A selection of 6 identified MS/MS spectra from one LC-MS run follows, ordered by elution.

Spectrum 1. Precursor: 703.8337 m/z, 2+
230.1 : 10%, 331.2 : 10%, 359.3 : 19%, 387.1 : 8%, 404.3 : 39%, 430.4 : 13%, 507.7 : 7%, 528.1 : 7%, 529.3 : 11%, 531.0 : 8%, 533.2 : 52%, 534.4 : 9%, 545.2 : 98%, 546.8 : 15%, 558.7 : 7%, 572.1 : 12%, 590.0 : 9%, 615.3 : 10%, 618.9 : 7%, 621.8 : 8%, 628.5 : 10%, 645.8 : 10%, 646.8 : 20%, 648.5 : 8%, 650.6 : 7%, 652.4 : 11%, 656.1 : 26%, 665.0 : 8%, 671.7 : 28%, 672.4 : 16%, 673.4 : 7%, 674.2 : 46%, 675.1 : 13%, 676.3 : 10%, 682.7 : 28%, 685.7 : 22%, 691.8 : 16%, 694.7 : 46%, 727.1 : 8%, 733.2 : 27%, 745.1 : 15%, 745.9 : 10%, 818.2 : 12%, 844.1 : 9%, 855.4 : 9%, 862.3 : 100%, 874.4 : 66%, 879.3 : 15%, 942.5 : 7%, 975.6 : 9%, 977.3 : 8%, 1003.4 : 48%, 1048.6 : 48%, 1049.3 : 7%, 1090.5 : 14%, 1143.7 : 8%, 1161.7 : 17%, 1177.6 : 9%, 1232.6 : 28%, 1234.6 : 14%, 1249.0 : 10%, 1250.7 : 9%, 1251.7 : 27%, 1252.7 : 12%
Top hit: [TMT6plex]-EADEAEESAAR
Certainty: confident
Other candidates: none
PTMs: a TMT 6/10/11-plex tag on the N-terminus | Molecular formula: C53[13C]4H92N15[15N]O25 | Share of listed intensity explained: 57% | Taxon: Paratrimastix pyriformis
Ions assigned:
230.1 : 10% "none", 331.2 : 10% "a1", 359.3 : 19% "b1", 387.1 : 8% "y4-NH3", 404.3 : 39% "y4", 430.4 : 13% "b2", 507.7 : 7% "none", 528.1 : 7% "none", 529.3 : 11% "none", 531.0 : 8% "none", 533.2 : 52% "y5", 534.4 : 9% "y5 M+1", 545.2 : 98% "b3", 546.8 : 15% "none", 558.7 : 7% "none", 572.1 : 12% "none", 590.0 : 9% "none", 615.3 : 10% "none", 618.9 : 7% "none", 621.8 : 8% "none", 628.5 : 10% "none", 645.8 : 10% "none", 646.8 : 20% "none", 648.5 : 8% "none", 650.6 : 7% "none", 652.4 : 11% "none", 656.1 : 26% "none", 665.0 : 8% "none", 671.7 : 28% "none", 672.4 : 16% "none", 673.4 : 7% "none", 674.2 : 46% "b4", 675.1 : 13% "b4 M+1", 676.3 : 10% "none", 682.7 : 28% "none", 685.7 : 22% "none", 691.8 : 16% "none", 694.7 : 46% "p-H2O++", 727.1 : 8% "none", 733.2 : 27% "y7", 745.1 : 15% "none", 745.9 : 10% "none", 818.2 : 12% "none", 844.1 : 9% "none", 855.4 : 9% "none", 862.3 : 100% "y8", 874.4 : 66% "b6", 879.3 : 15% "none", 942.5 : 7% "none", 975.6 : 9% "none", 977.3 : 8% "y9", 1003.4 : 48% "b7", 1048.6 : 48% "y10", 1049.3 : 7% "none", 1090.5 : 14% "b8", 1143.7 : 8% "none", 1161.7 : 17% "b9", 1177.6 : 9% "none", 1232.6 : 28% "b10", 1234.6 : 14% "none", 1249.0 : 10% "none", 1250.7 : 9% "none", 1251.7 : 27% "none", 1252.7 : 12% "none"

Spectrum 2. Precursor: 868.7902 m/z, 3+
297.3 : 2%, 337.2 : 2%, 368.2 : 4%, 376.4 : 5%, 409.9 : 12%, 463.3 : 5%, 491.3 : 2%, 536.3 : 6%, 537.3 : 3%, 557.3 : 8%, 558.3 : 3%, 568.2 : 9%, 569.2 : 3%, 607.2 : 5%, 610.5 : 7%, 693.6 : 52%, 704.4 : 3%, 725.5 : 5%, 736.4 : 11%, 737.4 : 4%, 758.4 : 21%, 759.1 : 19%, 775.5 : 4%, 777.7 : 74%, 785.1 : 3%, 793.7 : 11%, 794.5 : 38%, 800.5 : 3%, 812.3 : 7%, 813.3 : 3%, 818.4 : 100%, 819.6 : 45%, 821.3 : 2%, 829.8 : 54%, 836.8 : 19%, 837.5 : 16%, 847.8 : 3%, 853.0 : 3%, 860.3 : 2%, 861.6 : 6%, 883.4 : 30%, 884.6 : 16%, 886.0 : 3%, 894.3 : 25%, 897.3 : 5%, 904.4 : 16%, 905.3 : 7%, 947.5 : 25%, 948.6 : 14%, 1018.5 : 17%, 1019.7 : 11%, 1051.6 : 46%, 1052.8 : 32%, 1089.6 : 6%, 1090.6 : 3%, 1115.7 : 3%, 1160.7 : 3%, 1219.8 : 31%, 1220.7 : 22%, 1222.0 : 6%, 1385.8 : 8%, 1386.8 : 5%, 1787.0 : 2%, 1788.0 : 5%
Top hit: [TMT6plex]-TPEPASAPAPAPQAAAEPEESK[TMT6plex]
Certainty: confident
Other candidates: none
PTMs: a TMT 6/10/11-plex tag on the N-terminus and a TMT 6/10/11-plex tag on K22 | Molecular formula: C108[13C]8H184N26[15N]2O39 | Share of listed intensity explained: 73% | Taxon: Paratrimastix pyriformis
Ions assigned:
297.3 : 2% "none", 337.2 : 2% "none", 368.2 : 4% "none", 376.4 : 5% "y1", 409.9 : 12% "y5++", 463.3 : 5% "y2", 491.3 : 2% "none", 536.3 : 6% "none", 537.3 : 3% "none", 557.3 : 8% "b3", 558.3 : 3% "b3 M+1", 568.2 : 9% "none", 569.2 : 3% "none", 607.2 : 5% "none", 610.5 : 7% "b11++", 693.6 : 52% "y11++", 704.4 : 3% "y4-NH3", 725.5 : 5% "b5", 736.4 : 11% "none", 737.4 : 4% "none", 758.4 : 21% "b14++", 759.1 : 19% "none", 775.5 : 4% "none", 777.7 : 74% "y13++", 785.1 : 3% "b15-H2O++", 793.7 : 11% "b15++", 794.5 : 38% "none", 800.5 : 3% "y5-H2O", 812.3 : 7% "b6", 813.3 : 3% "b6 M+1", 818.4 : 100% "y5", 819.6 : 45% "none", 821.3 : 2% "none", 829.8 : 54% "b16++", 836.8 : 19% "none", 837.5 : 16% "none", 847.8 : 3% "none", 853.0 : 3% "none", 860.3 : 2% "none", 861.6 : 6% "y15++", 883.4 : 30% "b7", 884.6 : 16% "b7 M+1", 886.0 : 3% "none", 894.3 : 25% "b17++", 897.3 : 5% "none", 904.4 : 16% "none", 905.3 : 7% "none", 947.5 : 25% "y6", 948.6 : 14% "y6 M+1", 1018.5 : 17% "y7", 1019.7 : 11% "y7 M+1", 1051.6 : 46% "b9", 1052.8 : 32% "b9 M+1", 1089.6 : 6% "y8", 1090.6 : 3% "y8 M+1", 1115.7 : 3% "none", 1160.7 : 3% "y9", 1219.8 : 31% "b11", 1220.7 : 22% "b11 M+1", 1222.0 : 6% "none", 1385.8 : 8% "y11", 1386.8 : 5% "y11 M+1", 1787.0 : 2% "b17", 1788.0 : 5% "none"

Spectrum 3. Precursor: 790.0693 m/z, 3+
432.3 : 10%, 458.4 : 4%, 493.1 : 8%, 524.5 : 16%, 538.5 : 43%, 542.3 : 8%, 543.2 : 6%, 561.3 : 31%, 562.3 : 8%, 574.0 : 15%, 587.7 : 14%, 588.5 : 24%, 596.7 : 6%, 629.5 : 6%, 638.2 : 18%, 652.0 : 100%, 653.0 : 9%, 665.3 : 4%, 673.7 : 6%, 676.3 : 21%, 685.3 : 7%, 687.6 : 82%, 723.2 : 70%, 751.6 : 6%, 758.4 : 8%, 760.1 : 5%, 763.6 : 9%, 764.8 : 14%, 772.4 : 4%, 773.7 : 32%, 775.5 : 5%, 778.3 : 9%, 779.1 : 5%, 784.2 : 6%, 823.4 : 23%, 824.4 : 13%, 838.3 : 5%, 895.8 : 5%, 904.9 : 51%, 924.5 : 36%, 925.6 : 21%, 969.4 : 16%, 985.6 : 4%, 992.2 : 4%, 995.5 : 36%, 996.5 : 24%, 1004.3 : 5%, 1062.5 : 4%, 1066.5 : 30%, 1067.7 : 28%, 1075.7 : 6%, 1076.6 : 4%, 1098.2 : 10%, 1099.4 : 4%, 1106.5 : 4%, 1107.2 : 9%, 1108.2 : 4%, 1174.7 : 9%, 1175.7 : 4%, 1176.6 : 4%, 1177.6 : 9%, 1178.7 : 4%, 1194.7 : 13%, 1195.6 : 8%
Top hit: [TMT6plex]-RPYPTAC[Carbamidomethyl]VQAATFDESVAR
Certainty: confident
Other candidates: none
PTMs: a TMT 6/10/11-plex tag on the N-terminus and carbamidomethylation on C7 | Molecular formula: C100[13C]4H163N28[15N]O32S | Share of listed intensity explained: 70% | Taxon: Paratrimastix pyriformis
Ions assigned:
432.3 : 10% "y4", 458.4 : 4% "b6++", 493.1 : 8% "none", 524.5 : 16% "none", 538.5 : 43% "b7++", 542.3 : 8% "none", 543.2 : 6% "none", 561.3 : 31% "y5", 562.3 : 8% "y5 M+1", 574.0 : 15% "none", 587.7 : 14% "none", 588.5 : 24% "none", 596.7 : 6% "none", 629.5 : 6% "none", 638.2 : 18% "none", 652.0 : 100% "b9++", 653.0 : 9% "none", 665.3 : 4% "none", 673.7 : 6% "none", 676.3 : 21% "y6", 685.3 : 7% "none", 687.6 : 82% "b10++", 723.2 : 70% "b11++", 751.6 : 6% "none", 758.4 : 8% "none", 760.1 : 5% "none", 763.6 : 9% "none", 764.8 : 14% "none", 772.4 : 4% "none", 773.7 : 32% "b12++", 775.5 : 5% "none", 778.3 : 9% "none", 779.1 : 5% "none", 784.2 : 6% "none", 823.4 : 23% "y7", 824.4 : 13% "y7 M+1", 838.3 : 5% "none", 895.8 : 5% "none", 904.9 : 51% "b14++", 924.5 : 36% "y8", 925.6 : 21% "y8 M+1", 969.4 : 16% "b15++", 985.6 : 4% "none", 992.2 : 4% "none", 995.5 : 36% "y9", 996.5 : 24% "y9 M+1", 1004.3 : 5% "none", 1062.5 : 4% "none", 1066.5 : 30% "y10", 1067.7 : 28% "none", 1075.7 : 6% "b7", 1076.6 : 4% "b7 M+1", 1098.2 : 10% "none", 1099.4 : 4% "none", 1106.5 : 4% "none", 1107.2 : 9% "none", 1108.2 : 4% "none", 1174.7 : 9% "b8", 1175.7 : 4% "b8 M+1", 1176.6 : 4% "none", 1177.6 : 9% "y11-NH3", 1178.7 : 4% "y11-NH3 M+1", 1194.7 : 13% "y11", 1195.6 : 8% "y11 M+1"

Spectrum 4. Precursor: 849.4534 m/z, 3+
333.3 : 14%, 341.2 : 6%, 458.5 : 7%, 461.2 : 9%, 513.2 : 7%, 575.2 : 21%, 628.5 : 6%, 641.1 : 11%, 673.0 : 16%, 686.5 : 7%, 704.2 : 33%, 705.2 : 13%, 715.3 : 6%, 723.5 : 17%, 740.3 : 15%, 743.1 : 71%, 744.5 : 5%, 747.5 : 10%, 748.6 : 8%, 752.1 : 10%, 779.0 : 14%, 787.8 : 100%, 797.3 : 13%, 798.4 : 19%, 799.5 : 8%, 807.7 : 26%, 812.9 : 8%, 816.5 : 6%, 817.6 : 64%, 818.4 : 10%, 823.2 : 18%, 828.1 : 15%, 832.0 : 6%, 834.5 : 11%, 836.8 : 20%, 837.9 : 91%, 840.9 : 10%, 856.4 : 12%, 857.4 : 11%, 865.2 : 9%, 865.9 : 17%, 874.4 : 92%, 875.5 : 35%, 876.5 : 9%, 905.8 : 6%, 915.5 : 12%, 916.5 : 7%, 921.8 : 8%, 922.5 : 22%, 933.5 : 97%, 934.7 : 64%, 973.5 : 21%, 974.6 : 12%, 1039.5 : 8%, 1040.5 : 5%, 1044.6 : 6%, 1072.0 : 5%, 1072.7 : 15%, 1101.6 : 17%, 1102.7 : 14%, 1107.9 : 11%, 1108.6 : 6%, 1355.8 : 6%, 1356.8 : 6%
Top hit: [TMT6plex]-LQYLSVPAGDATGAVGIENGAGTR
Certainty: confident
Other candidates: none
PTMs: a TMT 6/10/11-plex tag on the N-terminus | Molecular formula: C107[13C]4H181N30[15N]O37 | Share of listed intensity explained: 72% | Taxon: Paratrimastix pyriformis
Ions assigned:
333.3 : 14% "y3", 341.2 : 6% "none", 458.5 : 7% "none", 461.2 : 9% "y5", 513.2 : 7% "none", 575.2 : 21% "y6", 628.5 : 6% "none", 641.1 : 11% "none", 673.0 : 16% "b11++", 686.5 : 7% "none", 704.2 : 33% "y7", 705.2 : 13% "y7 M+1", 715.3 : 6% "none", 723.5 : 17% "y16++ or b12++", 740.3 : 15% "none", 743.1 : 71% "b13-H2O++", 744.5 : 5% "none", 747.5 : 10% "b4", 748.6 : 8% "none", 752.1 : 10% "b13++", 779.0 : 14% "none", 787.8 : 100% "b14++", 797.3 : 13% "none", 798.4 : 19% "y18-H2O++", 799.5 : 8% "none", 807.7 : 26% "y18++", 812.9 : 8% "none", 816.5 : 6% "b5-H2O", 817.6 : 64% "y8", 818.4 : 10% "y8 M+1", 823.2 : 18% "none", 828.1 : 15% "b15-H2O++", 832.0 : 6% "none", 834.5 : 11% "b5", 836.8 : 20% "b15++", 837.9 : 91% "none", 840.9 : 10% "none", 856.4 : 12% "y9-H2O or b16-H2O++", 857.4 : 11% "none", 865.2 : 9% "none", 865.9 : 17% "b16++", 874.4 : 92% "y9", 875.5 : 35% "y9 M+1", 876.5 : 9% "none", 905.8 : 6% "none", 915.5 : 12% "b6-H2O", 916.5 : 7% "none", 921.8 : 8% "none", 922.5 : 22% "b17++", 933.5 : 97% "b6", 934.7 : 64% "b6 M+1", 973.5 : 21% "y10", 974.6 : 12% "y10 M+1", 1039.5 : 8% "none", 1040.5 : 5% "none", 1044.6 : 6% "y11", 1072.0 : 5% "b20++", 1072.7 : 15% "none", 1101.6 : 17% "y12 or b8", 1102.7 : 14% "none", 1107.9 : 11% "b21++", 1108.6 : 6% "none", 1355.8 : 6% "none", 1356.8 : 6% "none"

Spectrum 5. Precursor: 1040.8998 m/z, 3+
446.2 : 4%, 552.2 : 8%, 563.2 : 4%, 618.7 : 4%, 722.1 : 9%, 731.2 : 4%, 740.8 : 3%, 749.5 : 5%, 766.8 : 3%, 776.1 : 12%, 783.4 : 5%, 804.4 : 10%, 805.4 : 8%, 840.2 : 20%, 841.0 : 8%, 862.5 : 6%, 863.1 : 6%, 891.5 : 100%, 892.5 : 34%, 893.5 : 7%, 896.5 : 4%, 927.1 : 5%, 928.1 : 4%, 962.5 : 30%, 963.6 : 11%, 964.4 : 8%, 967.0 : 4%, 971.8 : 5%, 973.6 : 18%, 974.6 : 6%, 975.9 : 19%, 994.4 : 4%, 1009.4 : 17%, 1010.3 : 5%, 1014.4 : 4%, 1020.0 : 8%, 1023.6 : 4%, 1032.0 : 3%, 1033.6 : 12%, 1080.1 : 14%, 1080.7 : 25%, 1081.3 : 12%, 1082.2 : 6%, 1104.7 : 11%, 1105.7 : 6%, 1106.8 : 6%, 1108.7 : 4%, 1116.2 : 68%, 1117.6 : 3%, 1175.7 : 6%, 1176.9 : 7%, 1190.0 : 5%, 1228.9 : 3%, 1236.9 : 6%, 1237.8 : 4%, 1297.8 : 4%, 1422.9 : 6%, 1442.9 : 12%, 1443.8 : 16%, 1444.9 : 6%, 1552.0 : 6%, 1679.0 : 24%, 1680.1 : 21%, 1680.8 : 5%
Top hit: [TMT6plex]-SFVSVILGGFGEGAGAPAVAAAAPTGEMK[TMT6plex]
Certainty: fairly confident
Other candidates: none
PTMs: a TMT 6/10/11-plex tag on the N-terminus and a TMT 6/10/11-plex tag on K29 | Molecular formula: C135[13C]8H228N32[15N]2O41S | Share of listed intensity explained: 58% | Taxon: Paratrimastix pyriformis
Ions assigned:
446.2 : 4% "none", 552.2 : 8% "none", 563.2 : 4% "none", 618.7 : 4% "none", 722.1 : 9% "y13++", 731.2 : 4% "none", 740.8 : 3% "none", 749.5 : 5% "b5", 766.8 : 3% "none", 776.1 : 12% "b14++", 783.4 : 5% "none", 804.4 : 10% "b15++", 805.4 : 8% "none", 840.2 : 20% "b16++", 841.0 : 8% "none", 862.5 : 6% "b6", 863.1 : 6% "none", 891.5 : 100% "y6", 892.5 : 34% "y6 M+1", 893.5 : 7% "none", 896.5 : 4% "none", 927.1 : 5% "none", 928.1 : 4% "none", 962.5 : 30% "y7", 963.6 : 11% "y7 M+1", 964.4 : 8% "none", 967.0 : 4% "none", 971.8 : 5% "none", 973.6 : 18% "b19++", 974.6 : 6% "none", 975.9 : 19% "b7", 994.4 : 4% "none", 1009.4 : 17% "b20++", 1010.3 : 5% "none", 1014.4 : 4% "none", 1020.0 : 8% "none", 1023.6 : 4% "none", 1032.0 : 3% "none", 1033.6 : 12% "y8", 1080.1 : 14% "b22++", 1080.7 : 25% "none", 1081.3 : 12% "none", 1082.2 : 6% "none", 1104.7 : 11% "y9", 1105.7 : 6% "y9 M+1", 1106.8 : 6% "b23-H2O++", 1108.7 : 4% "none", 1116.2 : 68% "none", 1117.6 : 3% "none", 1175.7 : 6% "y10", 1176.9 : 7% "none", 1190.0 : 5% "none", 1228.9 : 3% "none", 1236.9 : 6% "b10", 1237.8 : 4% "b10 M+1", 1297.8 : 4% "none", 1422.9 : 6% "b12", 1442.9 : 12% "y13", 1443.8 : 16% "none", 1444.9 : 6% "none", 1552.0 : 6% "none", 1679.0 : 24% "b16", 1680.1 : 21% "b16 M+1", 1680.8 : 5% "none"

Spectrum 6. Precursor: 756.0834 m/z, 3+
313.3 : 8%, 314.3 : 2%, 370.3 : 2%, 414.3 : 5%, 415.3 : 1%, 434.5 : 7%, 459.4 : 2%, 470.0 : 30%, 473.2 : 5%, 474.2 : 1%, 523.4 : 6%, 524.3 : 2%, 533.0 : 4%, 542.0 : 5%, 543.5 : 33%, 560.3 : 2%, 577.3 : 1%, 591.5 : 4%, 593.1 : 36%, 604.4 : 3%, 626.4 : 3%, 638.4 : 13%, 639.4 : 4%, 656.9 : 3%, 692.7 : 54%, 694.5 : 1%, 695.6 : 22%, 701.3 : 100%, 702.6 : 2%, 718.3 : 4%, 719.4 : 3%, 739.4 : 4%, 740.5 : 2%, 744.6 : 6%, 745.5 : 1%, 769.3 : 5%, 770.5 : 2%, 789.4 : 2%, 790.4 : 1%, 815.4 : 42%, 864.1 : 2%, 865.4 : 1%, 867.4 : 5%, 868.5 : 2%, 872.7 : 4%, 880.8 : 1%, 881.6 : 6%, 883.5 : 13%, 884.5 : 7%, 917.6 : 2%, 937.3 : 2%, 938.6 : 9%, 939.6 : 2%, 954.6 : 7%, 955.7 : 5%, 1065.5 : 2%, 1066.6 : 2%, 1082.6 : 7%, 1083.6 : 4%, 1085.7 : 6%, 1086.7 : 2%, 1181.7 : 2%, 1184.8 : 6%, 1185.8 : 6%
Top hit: [TMT6plex]-AIPDLQAFVQANMDK[TMT6plex]F
Certainty: confident
Other candidates: none
PTMs: a TMT 6/10/11-plex tag on the N-terminus and a TMT 6/10/11-plex tag on K15 | Molecular formula: C98[13C]8H166N22[15N]2O28S | Share of listed intensity explained: 61% | Taxon: Paratrimastix pyriformis
Ions assigned:
313.3 : 8% "none", 314.3 : 2% "none", 370.3 : 2% "none", 414.3 : 5% "b2", 415.3 : 1% "b2 M+1", 434.5 : 7% "none", 459.4 : 2% "none", 470.0 : 30% "b7++", 473.2 : 5% "none", 474.2 : 1% "none", 523.4 : 6% "y2", 524.3 : 2% "y2 M+1", 533.0 : 4% "none", 542.0 : 5% "y7++", 543.5 : 33% "b8++", 560.3 : 2% "none", 577.3 : 1% "none", 591.5 : 4% "y8++", 593.1 : 36% "b9++", 604.4 : 3% "none", 626.4 : 3% "b4", 638.4 : 13% "y3", 639.4 : 4% "y3 M+1", 656.9 : 3% "none", 692.7 : 54% "b11++", 694.5 : 1% "none", 695.6 : 22% "none", 701.3 : 100% "none", 702.6 : 2% "none", 718.3 : 4% "none", 719.4 : 3% "none", 739.4 : 4% "b5", 740.5 : 2% "b5 M+1", 744.6 : 6% "none", 745.5 : 1% "none", 769.3 : 5% "none", 770.5 : 2% "none", 789.4 : 2% "none", 790.4 : 1% "none", 815.4 : 42% "b13++", 864.1 : 2% "none", 865.4 : 1% "none", 867.4 : 5% "b6", 868.5 : 2% "b6 M+1", 872.7 : 4% "b14++", 880.8 : 1% "none", 881.6 : 6% "none", 883.5 : 13% "y5", 884.5 : 7% "y5 M+1", 917.6 : 2% "none", 937.3 : 2% "none", 938.6 : 9% "b7", 939.6 : 2% "b7 M+1", 954.6 : 7% "y6", 955.7 : 5% "y6 M+1", 1065.5 : 2% "y7-NH3", 1066.6 : 2% "y7-NH3 M+1", 1082.6 : 7% "y7", 1083.6 : 4% "y7 M+1", 1085.7 : 6% "b8", 1086.7 : 2% "b8 M+1", 1181.7 : 2% "none", 1184.8 : 6% "b9", 1185.8 : 6% "none"

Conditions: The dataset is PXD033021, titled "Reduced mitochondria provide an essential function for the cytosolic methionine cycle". The analysed material came from Paratrimastix pyriformis. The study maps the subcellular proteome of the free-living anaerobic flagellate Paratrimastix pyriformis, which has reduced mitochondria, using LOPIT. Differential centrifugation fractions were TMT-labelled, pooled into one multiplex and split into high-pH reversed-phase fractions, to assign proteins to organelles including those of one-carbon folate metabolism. Experimental condition: material: cells; tmt channels: differential centrifugation subcellular fractions (LOPIT). The protein sample was treated with trypsin for digestion. Tandem mass spectra were obtained on Orbitrap Fusion by means of CID fragmentation. Expect fragment mass errors of up to 0.5 m/z.